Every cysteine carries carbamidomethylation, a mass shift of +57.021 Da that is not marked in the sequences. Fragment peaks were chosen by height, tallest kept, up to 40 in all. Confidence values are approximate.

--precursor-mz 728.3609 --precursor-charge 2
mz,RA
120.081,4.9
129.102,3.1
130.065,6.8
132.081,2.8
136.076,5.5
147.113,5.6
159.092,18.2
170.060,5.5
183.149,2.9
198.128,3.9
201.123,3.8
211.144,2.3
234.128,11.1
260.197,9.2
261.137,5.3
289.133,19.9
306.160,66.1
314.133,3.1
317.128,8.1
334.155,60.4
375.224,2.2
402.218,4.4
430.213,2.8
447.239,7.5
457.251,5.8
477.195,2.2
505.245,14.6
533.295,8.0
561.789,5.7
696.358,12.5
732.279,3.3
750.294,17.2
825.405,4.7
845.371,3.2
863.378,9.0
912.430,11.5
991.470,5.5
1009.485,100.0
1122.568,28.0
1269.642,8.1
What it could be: {"WFLPSEYGTDIK": "99%"}
Formula: C70H98N14O20
Theoretical neutral mass: 1454.7082 Da
Matched intensity: 78%
Bond coverage: 10 of 11
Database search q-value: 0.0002
Stretches of unproven order: G8-T9
Ion assignments:
147.11	y1
260.20	y2
375.22	y3
533.30	y5
696.36	y6
825.41	y7
912.43	y8
1009.49	y9
505.25	y9^2
1122.57	y10
561.79	y10^2
1269.64	y11
334.16	b2
447.24	b3
129.10	y1-H2O
991.47	y9-H2O
306.16	a2
183.15	internal-LP-CO
211.14	internal-LP
314.13	internal-PSE
477.20	internal-PSEY
120.08	Imm-F
136.08	Imm-Y
159.09	Imm-W

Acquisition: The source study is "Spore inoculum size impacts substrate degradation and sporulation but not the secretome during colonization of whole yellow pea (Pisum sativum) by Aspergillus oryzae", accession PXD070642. The study's record names Lathyrus oleraceus and Aspergillus oryzae RIB40. The sample: material: aqueous extract of colonized pea; time: 7 days; medium: whole yellow pea (solid-state fermentation). Protein cleavage by trypsin. Tandem mass spectra were obtained on Orbitrap Exploris 480.